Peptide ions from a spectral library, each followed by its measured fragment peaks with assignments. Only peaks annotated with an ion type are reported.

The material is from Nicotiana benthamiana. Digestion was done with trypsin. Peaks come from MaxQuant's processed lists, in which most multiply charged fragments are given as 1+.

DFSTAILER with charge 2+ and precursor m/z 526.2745
102.055   0.023 "Imm-E"
120.081   0.341 "Imm-F"
157.134   0.019 "int(AI-CO)"
161.092   0.018 "int(ST-CO)"
171.076   0.039 "int(ST-H2O)"
175.119   0.138 "y1"
185.128   0.016 "int(AI)"
189.087   0.028 "int(ST)"
199.180   0.024 "int(IL-CO)"
227.175   0.017 "int(IL)"
235.108   1.000 "a2"
242.113   0.028 "int(STA-H2O)"
260.123   0.022 "int(STA)"
263.103   0.228 "b2"
304.162   0.046 "y2"
332.124   0.073 "b3-H2O"
350.135   0.035 "b3"
400.219   0.038 "y3-NH3"
417.245   0.169 "y3"
433.172   0.037 "b4-H2O"
504.206   0.016 "b5-H2O"
530.330   0.248 "y4"
601.366   0.360 "y5"
702.414   0.353 "y6"
771.435   0.068 "y7-H2O"
789.445   0.983 "y7"
1051.535   0.024 "precursor"
Conf.: almost certain, 99%

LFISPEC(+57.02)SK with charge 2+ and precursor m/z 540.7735
102.055   0.048 "Imm-E"
120.081   0.510 "Imm-F"
129.102   0.052 "y1-H2O"
147.113   0.039 "y1"
173.128   0.042 "int(IS-CO)"
201.123   0.103 "int(IS)"
227.102   0.022 "int(PE)"
233.165   1.000 "a2"
234.145   0.023 "y2"
243.146   0.021 "b2-H2O"
261.160   0.744 "b2"
314.133   0.021 "int(SPE)"
348.192   0.028 "int(FIS)"
374.244   0.047 "b3"
387.132   0.049 "int(PEC(+57.02))"
394.175   0.187 "y3"
474.165   0.056 "int(SPEC(+57.02))"
523.218   0.038 "y4"
602.259   0.033 "y5-H2O"
620.270   0.895 "y5"
689.291   0.050 "y6-H2O"
707.302   0.906 "y6"
802.375   0.044 "y7-H2O"
820.386   0.945 "y7"
967.455   0.184 "y8"
Conf.: almost certain, 99%

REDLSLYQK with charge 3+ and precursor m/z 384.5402
101.071   0.239 "Imm-Q"
102.055   0.139 "Imm-E"
129.102   1.000 "y1-H2O"
130.086   0.472 "y1-NH3"
136.076   0.591 "Imm-Y"
147.113   0.700 "y1"
258.144   0.184 "y2-NH3"
401.178   0.748 "b3"
438.235   0.365 "y3"
514.261   0.243 "b4"
551.319   0.127 "y4"
583.283   0.262 "b5-H2O"
601.293   0.250 "b5"
638.357   0.245 "y5"
Conf.: almost certain, 99%

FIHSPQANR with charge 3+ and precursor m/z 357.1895
101.071   0.103 "Imm-Q"
110.071   0.192 "Imm-H"
112.087   0.070 "Imm-R-NH3"
120.081   1.000 "Imm-F"
175.119   0.355 "y1"
289.162   0.068 "y2"
360.199   0.317 "y3"
471.231   0.237 "y4-NH3"
485.251   0.090 "b4"
585.310   0.149 "y5"
672.341   0.109 "y6"
792.374   0.120 "y7-NH3"
809.402   0.121 "y7"
Conf.: almost certain, 99%